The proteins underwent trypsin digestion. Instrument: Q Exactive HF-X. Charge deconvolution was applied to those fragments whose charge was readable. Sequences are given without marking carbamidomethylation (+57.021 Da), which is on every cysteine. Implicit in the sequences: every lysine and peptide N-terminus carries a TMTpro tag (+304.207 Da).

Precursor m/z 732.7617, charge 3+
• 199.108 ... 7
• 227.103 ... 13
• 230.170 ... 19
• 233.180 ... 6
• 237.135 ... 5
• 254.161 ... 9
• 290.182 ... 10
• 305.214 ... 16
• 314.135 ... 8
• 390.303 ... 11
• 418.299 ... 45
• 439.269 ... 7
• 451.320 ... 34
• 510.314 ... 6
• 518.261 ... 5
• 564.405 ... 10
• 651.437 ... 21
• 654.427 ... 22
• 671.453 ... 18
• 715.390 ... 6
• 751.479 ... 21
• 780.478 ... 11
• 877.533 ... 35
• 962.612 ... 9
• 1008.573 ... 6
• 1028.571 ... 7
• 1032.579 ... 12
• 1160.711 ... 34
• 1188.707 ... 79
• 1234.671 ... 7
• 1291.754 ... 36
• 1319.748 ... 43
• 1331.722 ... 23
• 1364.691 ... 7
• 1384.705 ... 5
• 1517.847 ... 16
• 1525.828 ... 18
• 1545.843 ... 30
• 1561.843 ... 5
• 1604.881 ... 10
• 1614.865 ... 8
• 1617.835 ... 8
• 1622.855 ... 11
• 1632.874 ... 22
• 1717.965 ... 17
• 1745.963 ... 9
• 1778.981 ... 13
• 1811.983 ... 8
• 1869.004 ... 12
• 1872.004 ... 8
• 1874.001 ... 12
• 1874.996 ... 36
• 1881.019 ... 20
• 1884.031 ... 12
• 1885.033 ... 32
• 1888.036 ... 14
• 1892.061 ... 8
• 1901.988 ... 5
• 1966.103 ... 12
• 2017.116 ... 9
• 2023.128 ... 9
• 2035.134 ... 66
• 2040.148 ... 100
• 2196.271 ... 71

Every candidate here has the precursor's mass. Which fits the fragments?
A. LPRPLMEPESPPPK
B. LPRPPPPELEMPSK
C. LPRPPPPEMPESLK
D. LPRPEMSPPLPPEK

Answer: C
Match counts for b and y ions: 6 for A, 12 for B, 19 for C and 7 for D.

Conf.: confident
Ion assignments: [(199.108, "PE-CO internal"), (227.103, "PE internal"), (254.161, "PR internal"), (305.214, "cleaved tag"), (314.135, "PES internal"), (390.303, "a1"), (418.299, "b1"), (439.269, "y5²⁺"), (451.320, "y1"), (518.261, "PPPPE internal"), (564.405, "y2"), (651.437, "y3"), (654.427, "b3-NH3"), (671.453, "b3"), (751.479, "b4-NH3"), (780.478, "y4"), (877.533, "y5"), (962.612, "b6"), (1008.573, "y6"), (1160.711, "a8"), (1188.707, "b8"), (1234.671, "y8"), (1291.754, "a9"), (1319.748, "b9"), (1331.722, "y9"), (1517.847, "a11"), (1525.828, "y11"), (1545.843, "b11"), (1604.881, "a12"), (1614.865, "b12-H2O"), (1632.874, "b12"), (1717.965, "a13"), (1745.963, "b13"), (1778.981, "y13"), (2196.271, "prec")]